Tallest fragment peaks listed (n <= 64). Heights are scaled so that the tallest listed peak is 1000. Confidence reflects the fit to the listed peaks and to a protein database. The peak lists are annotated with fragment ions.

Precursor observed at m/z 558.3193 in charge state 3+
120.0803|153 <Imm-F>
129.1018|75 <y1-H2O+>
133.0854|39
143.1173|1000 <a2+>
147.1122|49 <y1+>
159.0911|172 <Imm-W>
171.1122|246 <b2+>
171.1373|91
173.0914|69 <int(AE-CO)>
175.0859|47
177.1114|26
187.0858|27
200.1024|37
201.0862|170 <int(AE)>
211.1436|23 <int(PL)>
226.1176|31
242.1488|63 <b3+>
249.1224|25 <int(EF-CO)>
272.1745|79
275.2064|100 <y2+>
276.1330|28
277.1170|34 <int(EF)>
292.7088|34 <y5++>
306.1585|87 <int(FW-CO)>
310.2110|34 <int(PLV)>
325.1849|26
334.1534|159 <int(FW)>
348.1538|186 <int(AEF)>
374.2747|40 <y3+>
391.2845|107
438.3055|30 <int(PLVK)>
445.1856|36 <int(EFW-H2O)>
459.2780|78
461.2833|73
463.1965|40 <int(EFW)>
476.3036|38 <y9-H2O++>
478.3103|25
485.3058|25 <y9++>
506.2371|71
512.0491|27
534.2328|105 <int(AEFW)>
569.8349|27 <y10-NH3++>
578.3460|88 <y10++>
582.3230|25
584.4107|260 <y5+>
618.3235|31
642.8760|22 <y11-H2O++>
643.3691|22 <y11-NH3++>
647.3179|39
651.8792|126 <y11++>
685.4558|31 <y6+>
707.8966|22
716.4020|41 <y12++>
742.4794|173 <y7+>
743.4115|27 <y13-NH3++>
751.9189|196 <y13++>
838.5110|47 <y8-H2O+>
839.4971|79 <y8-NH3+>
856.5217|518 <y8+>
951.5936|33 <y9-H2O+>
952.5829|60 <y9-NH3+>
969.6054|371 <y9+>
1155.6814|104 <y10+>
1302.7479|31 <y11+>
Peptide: GIAEFWINGTPLVKK (0.99)
Precursor mass error: +0.7 ppm; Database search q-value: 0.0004; Precursor neutral mass: 1671.936 Da; Order not shown by the fragments: G1-I2, P11-L12

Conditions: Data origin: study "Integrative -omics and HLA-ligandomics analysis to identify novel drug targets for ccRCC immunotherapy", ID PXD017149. The specimen is from Homo sapiens. Conditions of this sample: material: tumor tissue; clinical group: clear cell renal cell carcinoma; extract: HLA class II peptides (Tü39 and L243 immunoprecipitation). Sample preparation did not include digestion with a protease. Fragmentation: HCD; instrument: LTQ Orbitrap.